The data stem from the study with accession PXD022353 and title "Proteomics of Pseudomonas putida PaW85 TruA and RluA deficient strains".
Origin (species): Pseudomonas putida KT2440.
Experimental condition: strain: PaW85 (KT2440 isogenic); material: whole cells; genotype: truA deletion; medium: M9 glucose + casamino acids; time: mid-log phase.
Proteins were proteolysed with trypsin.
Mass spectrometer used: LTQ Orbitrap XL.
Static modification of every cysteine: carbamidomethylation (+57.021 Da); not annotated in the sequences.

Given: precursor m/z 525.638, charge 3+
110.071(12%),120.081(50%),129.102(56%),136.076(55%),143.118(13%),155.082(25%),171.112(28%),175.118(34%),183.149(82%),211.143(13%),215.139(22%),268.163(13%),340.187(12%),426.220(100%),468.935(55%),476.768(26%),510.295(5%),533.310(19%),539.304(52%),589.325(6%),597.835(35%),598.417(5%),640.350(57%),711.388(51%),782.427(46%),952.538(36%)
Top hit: LGPIELGLAATLGHGR (0.99)
Calculated monoisotopic mass: 1573.8940 Da
Bonds covered: 11 of 15
Taxon: Pseudomonas putida
Neutral mass: 1573.892 Da
Order not shown by the fragments: L1-G2, G7-L8, G13-G15
Ions assigned: y(4) at 426.220, internal-PI-CO at 183.149, y(6) at 640.350, y(14)+++ at 468.935, y(5) at 539.304, y(7) at 711.388, y(8) at 782.427, y(10) at 952.538, y(12)++ at 597.835, y(1) at 175.118, b(2) at 171.112, y(10)++ at 476.768, internal-GP at 155.082, internal-TL at 215.139, y(11)++ at 533.310, a(2) at 143.118, internal-PI at 211.143, b(3) at 268.163, internal-PIE at 340.187, Imm-H at 110.071, y(12)-NH3++ at 589.325, b(5) at 510.295